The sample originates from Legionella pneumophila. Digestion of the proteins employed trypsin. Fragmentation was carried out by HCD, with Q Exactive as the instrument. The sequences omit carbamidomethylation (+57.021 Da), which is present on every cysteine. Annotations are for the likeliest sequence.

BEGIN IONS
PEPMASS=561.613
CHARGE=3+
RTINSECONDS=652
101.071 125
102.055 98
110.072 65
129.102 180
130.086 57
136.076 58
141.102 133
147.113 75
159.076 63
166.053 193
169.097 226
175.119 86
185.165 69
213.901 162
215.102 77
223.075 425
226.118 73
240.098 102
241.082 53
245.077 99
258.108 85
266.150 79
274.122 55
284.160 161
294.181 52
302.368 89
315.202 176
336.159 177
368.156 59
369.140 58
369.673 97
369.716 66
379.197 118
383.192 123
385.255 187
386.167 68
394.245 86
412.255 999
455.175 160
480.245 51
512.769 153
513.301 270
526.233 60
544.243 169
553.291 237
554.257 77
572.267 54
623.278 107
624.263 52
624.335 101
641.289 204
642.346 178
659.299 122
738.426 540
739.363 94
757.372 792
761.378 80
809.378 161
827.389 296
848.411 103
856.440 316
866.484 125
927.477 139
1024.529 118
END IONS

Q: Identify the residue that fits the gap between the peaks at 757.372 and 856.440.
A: Spacing 99.068 -> valine (V), residue mass 99.068.

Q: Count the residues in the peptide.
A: 16 residues.

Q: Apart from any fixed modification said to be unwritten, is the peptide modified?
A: No, none to report.

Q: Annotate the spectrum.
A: 147.113 [y1]; 315.202 [y3]; 412.255 [y4]; 513.301 [y5]; 642.346 [y6]; 757.372 [y7]; 856.440 [y8]; 927.477 [y9]; 1024.529 [y10]; 512.769 [y10^2]; 572.267 [b5]; 659.299 [b6]; 827.389 [b8]; 129.102 [y1-18]; 130.086 [y1-17]; 394.245 [y4-18]; 624.335 [y6-18]; 739.363 [y7-18]; 554.257 [b5-18]; 641.289 [b6-18]; 369.673 [b7-18^2]; 809.378 [b8-18]; 102.055 [a1]; 141.102 [internal PA-28]; 159.076 [internal AS]; 169.097 [internal PA]; 215.102 [internal VD]; 245.077 [internal DE]; 266.150 [internal PPA]; 383.192 [internal PAVD]

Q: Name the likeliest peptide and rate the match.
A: {"EKENASPAVDETPPAK": "99%"}

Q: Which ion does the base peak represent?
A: The signal at m/z 412.255 is annotated y4: the last 4 residues (PPAK), charge 1+.

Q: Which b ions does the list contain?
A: b5, b6 and b8.

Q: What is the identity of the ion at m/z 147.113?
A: The ion at m/z 147.113 is y1, corresponding to the last residue (K), charge 1+.